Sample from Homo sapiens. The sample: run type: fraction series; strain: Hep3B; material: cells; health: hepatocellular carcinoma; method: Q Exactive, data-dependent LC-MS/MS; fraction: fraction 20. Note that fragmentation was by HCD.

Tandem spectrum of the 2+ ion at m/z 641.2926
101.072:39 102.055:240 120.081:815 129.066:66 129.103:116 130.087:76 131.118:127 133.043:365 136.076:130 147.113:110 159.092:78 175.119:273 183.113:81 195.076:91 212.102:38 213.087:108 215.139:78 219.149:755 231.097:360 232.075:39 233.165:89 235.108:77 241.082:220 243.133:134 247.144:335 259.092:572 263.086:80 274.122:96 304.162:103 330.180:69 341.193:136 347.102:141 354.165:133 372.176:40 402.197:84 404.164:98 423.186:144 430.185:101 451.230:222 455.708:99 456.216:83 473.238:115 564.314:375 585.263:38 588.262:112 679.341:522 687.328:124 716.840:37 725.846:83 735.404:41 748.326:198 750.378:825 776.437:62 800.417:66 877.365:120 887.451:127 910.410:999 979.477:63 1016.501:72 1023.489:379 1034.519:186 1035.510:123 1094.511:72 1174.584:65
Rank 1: EELC(+57.02)ADLFER
Certainty: 99%
Mods: carbamidomethylation on C4; Molecular formula: C54H84N14O20S; Backbone bonds with an ion: 8 of 9; Source protein: Hypoxia up-regulated protein 1 (HYOU1, Q9Y4L1); Residues: 349-358; Observed mass: 1280.571 Da; Order not shown by the fragments: none
Fragment matches:
102.055: a1
120.081: immonium F
133.043: immonium C(cam)
175.119: y1
215.139: internal-EL-CO
231.097: a2
232.075: internal-C(+57.02)A
241.082: b2-H2O
243.133: internal-EL
259.092: b2
274.122: internal-LC(+57.02)
304.162: y2
347.102: internal-C(+57.02)AD
354.165: b3-H2O
372.176: b3
451.230: y3
455.708: y7^2
564.314: y4
679.341: y5
750.378: y6
910.410: y7
1023.489: y8